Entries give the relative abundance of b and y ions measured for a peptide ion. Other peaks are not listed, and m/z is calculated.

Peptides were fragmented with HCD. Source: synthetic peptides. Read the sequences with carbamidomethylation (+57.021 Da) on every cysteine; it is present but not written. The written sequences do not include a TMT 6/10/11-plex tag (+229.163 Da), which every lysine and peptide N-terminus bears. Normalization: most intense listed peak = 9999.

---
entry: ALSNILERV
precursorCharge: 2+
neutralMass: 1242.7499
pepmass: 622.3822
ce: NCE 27
msms:
  274.187: 4699  # y2
  301.207: 3300  # b1
  403.230: 600  # y3
  414.291: 2199  # b2
  501.323: 900  # b3
  516.314: 700  # y4
  563.843: 9999  # b8²⁺
  615.366: 3300  # b4
  629.398: 600  # y5
  728.450: 3899  # b5
  830.473: 1800  # y7
  841.534: 2400  # b6
  943.557: 2099  # y8
  970.577: 3798  # b7

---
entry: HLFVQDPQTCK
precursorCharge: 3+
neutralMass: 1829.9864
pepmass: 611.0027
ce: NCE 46
msms:
  184.118: 100  # b1²⁺
  240.660: 300  # b2²⁺
  268.657: 300  # y2²⁺
  314.194: 600  # b3²⁺
  367.229: 9999  # b1
  376.276: 3501  # y1
  480.313: 7997  # b2
  536.306: 3100  # y2
  627.382: 4399  # b3
  637.354: 3300  # y3
  726.450: 1000  # b4
  765.413: 700  # y4
  854.509: 200  # b5
  862.465: 700  # y5
  969.536: 600  # b6

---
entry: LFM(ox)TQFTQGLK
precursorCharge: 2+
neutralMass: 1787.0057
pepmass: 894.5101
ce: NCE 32
msms:
  343.254: 9999  # b1
  376.276: 8749  # y1
  489.360: 1250  # y2
  490.323: 6249  # b2
  546.381: 6249  # y3
  637.358: 1250  # b3
  674.440: 3750  # y4
  775.488: 5000  # y5
  866.464: 1250  # b5
  922.556: 5000  # y6
  1050.615: 5000  # y7
  1151.662: 3750  # y8

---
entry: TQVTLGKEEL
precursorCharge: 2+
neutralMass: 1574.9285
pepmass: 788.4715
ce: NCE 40
msms:
  132.102: 300  # y1
  331.218: 5898  # b1
  459.276: 9999  # b2
  558.345: 6298  # b3
  593.882: 1100  # b7²⁺
  658.403: 1700  # b8²⁺
  659.393: 6498  # b4
  722.924: 1700  # b9²⁺
  747.445: 1600  # y4
  772.477: 2900  # b5
  804.466: 5297  # y5
  829.498: 1200  # b6
  917.551: 2800  # y6
  1018.598: 3000  # y7
  1117.667: 1200  # y8

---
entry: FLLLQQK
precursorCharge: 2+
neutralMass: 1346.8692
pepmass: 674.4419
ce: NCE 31
msms:
  376.276: 4499  # y1
  377.239: 8100  # b1
  486.326: 200  # y6²⁺
  490.323: 8500  # b2
  504.334: 5097  # y2
  603.407: 9999  # b3
  632.393: 8598  # y3
  716.491: 6899  # b4
  745.477: 8598  # y4
  844.549: 3899  # b5
  858.561: 6899  # y5
  971.645: 6801  # y6
  972.608: 3100  # b6

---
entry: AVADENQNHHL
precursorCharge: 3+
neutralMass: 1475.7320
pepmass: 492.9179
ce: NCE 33
msms:
  132.102: 500  # y1
  260.635: 200  # y4²⁺
  269.161: 2600  # y2
  301.207: 1500  # b1
  324.664: 300  # y5²⁺
  381.686: 900  # y6²⁺
  400.276: 5698  # b2
  406.220: 1400  # y3
  446.207: 500  # y7²⁺
  471.313: 4799  # b3
  503.720: 100  # y8²⁺
  520.263: 1400  # y4
  586.340: 9999  # b4
  604.797: 400  # b9²⁺
  648.321: 600  # y5
  673.326: 300  # b10²⁺
  715.382: 2900  # b5
  762.364: 800  # y6
  829.425: 800  # b6
  891.407: 200  # y7
  957.484: 100  # b7
  1071.527: 200  # b8

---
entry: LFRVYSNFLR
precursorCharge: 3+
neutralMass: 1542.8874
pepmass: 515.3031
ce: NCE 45
msms:
  175.119: 9999  # y1
  288.203: 1000  # y2
  323.716: 2099  # b3²⁺
  343.254: 6201  # b1
  373.250: 200  # b4²⁺
  435.271: 1000  # y3
  454.781: 600  # b5²⁺
  490.323: 3200  # b2
  498.297: 1300  # b6²⁺
  527.793: 200  # y8²⁺
  549.314: 1300  # y4
  555.319: 3798  # b7²⁺
  601.327: 200  # y9²⁺
  628.853: 200  # b8²⁺
  636.346: 3601  # y5
  646.424: 200  # b3
  799.410: 3601  # y6
  898.478: 2300  # y7
  995.588: 300  # b6
  1054.579: 200  # y8
  1109.630: 1000  # b7

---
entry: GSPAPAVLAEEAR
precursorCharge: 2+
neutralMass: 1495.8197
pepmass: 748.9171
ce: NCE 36
msms:
  175.119: 4443  # y1
  246.156: 7778  # y2
  287.192: 3703  # b1
  374.224: 8520  # b2
  375.199: 2593  # y3
  478.264: 370  # y9²⁺
  504.241: 370  # y4
  542.314: 5927  # b4
  575.278: 1482  # y5
  688.362: 1482  # y6
  710.403: 4814  # b6
  787.431: 741  # y7
  809.472: 5556  # b7
  858.468: 741  # y8
  922.556: 2593  # b8
  955.521: 5556  # y9
  993.593: 1852  # b9
  1026.558: 1111  # y10
  1122.636: 1852  # b10
  1123.611: 9999  # y11
  1210.643: 2221  # y12
  1251.678: 2593  # b11
  1322.715: 1482  # b12

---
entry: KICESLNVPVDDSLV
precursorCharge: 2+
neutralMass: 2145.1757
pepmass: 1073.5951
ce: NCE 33
msms:
  231.170: 200  # y2
  587.428: 700  # b1
  652.376: 9999  # b7²⁺
  700.512: 400  # b2
  701.910: 7597  # b8²⁺
  744.377: 2099  # y7
  750.436: 400  # b9²⁺
  799.971: 700  # b10²⁺
  843.446: 200  # y8
  857.484: 800  # b11²⁺
  860.543: 200  # b3
  914.998: 1100  # b12²⁺
  958.514: 900  # b13²⁺
  989.585: 400  # b4
  1015.056: 300  # b14²⁺
  1076.617: 500  # b5
  1189.702: 600  # b6
  1303.744: 3200  # b7
  1402.813: 2800  # b8

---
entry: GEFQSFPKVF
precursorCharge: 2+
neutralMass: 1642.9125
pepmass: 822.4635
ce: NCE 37
msms:
  287.192: 1000  # b1
  416.234: 3899  # b2
  563.303: 1999  # b3
  622.413: 500  # y3
  690.390: 6401  # b8²⁺
  691.361: 3899  # b4
  719.465: 9999  # y4
  739.924: 2500  # b9²⁺
  778.393: 5000  # b5
  866.534: 1700  # y5
  925.462: 4499  # b6
  953.566: 1600  # y6
  1022.514: 200  # b7
  1081.624: 600  # y7
  1228.693: 700  # y8
  1357.735: 100  # y9

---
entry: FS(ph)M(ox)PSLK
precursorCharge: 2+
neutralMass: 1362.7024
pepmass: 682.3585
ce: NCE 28
msms:
  337.226: 200  # y4²⁺
  376.276: 5097  # y1
  377.239: 5097  # b1
  489.360: 1400  # y2
  544.237: 4199  # b2
  576.392: 700  # y3
  673.445: 9999  # y4
  691.272: 1100  # b3
  820.480: 2900  # y5
  987.478: 400  # y6
  988.441: 300  # b6